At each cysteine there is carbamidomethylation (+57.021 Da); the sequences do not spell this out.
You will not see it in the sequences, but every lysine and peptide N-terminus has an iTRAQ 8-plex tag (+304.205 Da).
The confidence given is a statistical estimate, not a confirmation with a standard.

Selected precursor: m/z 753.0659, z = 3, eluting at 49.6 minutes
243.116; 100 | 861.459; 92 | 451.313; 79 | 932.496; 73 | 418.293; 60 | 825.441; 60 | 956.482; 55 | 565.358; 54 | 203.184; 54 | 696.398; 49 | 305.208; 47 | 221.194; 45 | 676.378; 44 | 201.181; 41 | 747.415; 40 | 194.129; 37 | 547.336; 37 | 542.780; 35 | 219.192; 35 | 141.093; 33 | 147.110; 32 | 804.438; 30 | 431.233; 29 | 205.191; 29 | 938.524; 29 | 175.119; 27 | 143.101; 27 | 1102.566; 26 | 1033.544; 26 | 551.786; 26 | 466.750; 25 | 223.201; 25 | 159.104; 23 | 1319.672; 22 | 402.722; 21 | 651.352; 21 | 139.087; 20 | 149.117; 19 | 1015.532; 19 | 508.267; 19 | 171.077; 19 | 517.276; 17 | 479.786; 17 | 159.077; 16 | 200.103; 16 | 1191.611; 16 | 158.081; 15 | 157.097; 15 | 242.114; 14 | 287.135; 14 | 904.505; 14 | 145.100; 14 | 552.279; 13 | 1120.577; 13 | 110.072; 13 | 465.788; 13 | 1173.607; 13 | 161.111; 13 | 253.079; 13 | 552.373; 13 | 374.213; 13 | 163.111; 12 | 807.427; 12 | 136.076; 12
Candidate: LEEAGGATSAQIEMNK [0.99]
Calculated mass: 2256.1881 Da | Precursor error: -5.4 ppm | Order taken from the database: none
Ion assignments:
243.116; 100 [none] | 861.459; 92 [b6] | 451.313; 79 [y1] | 932.496; 73 [b7] | 418.293; 60 [b1] | 825.441; 60 [y4] | 956.482; 55 [none] | 565.358; 54 [y2] | 203.184; 54 [none] | 696.398; 49 [y3] | 305.208; 47 [none] | 221.194; 45 [none] | 676.378; 44 [b3] | 201.181; 41 [none] | 747.415; 40 [b4] | 194.129; 37 [none] | 547.336; 37 [b2] | 542.780; 35 [none] | 219.192; 35 [none] | 141.093; 33 [none] | 147.110; 32 [none] | 804.438; 30 [b5] | 431.233; 29 [none] | 205.191; 29 [none] | 938.524; 29 [y5] | 175.119; 27 [none] | 143.101; 27 [none] | 1102.566; 26 [b9-H2O] | 1033.544; 26 [b8] | 551.786; 26 [none] | 466.750; 25 [none] | 223.201; 25 [none] | 159.104; 23 [none] | 1319.672; 22 [b11] | 402.722; 21 [none] | 651.352; 21 [none] | 139.087; 20 [none] | 149.117; 19 [none] | 1015.532; 19 [b8-H2O] | 508.267; 19 [none] | 171.077; 19 [none] | 517.276; 17 [none] | 479.786; 17 [none] | 159.077; 16 [internal SA] | 200.103; 16 [internal AQ] | 1191.611; 16 [b10] | 158.081; 15 [none] | 157.097; 15 [none] | 242.114; 14 [none] | 287.135; 14 [internal SAQ] | 904.505; 14 [a7] | 145.100; 14 [none] | 552.279; 13 [none] | 1120.577; 13 [b9] | 110.072; 13 [none] | 465.788; 13 [none] | 1173.607; 13 [b10-H2O] | 161.111; 13 [none] | 253.079; 13 [none] | 552.373; 13 [none] | 374.213; 13 [none] | 163.111; 12 [none] | 807.427; 12 [y4-H2O] | 136.076; 12 [none]

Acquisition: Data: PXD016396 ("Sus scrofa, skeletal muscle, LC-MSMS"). The sample originates from Sus scrofa domesticus. Weaned piglets were fed a control diet (1.31% lysine), a lysine-deficient diet (0.83%), or a lysine-deficient diet followed by rescue with the control level, to test whether satellite cells and the mTORC1 pathway mediate lysine-driven muscle growth. Longissimus dorsi muscle from day 28 was analysed by 8-plex iTRAQ proteomics, with the three diet groups multiplexed in each run. Recorded for this sample: run type: fraction series; strain: Duroc x Landrace x Large White crossbred; material: longissimus dorsi skeletal muscle; multiplexed diets: control (1.31% lysine), lysine deficiency (0.83% lysine), lysine rescue, pooled reference; fraction: 10. Protease for the digest: trypsin. Fragmentation by HCD; spectra measured on Orbitrap Fusion.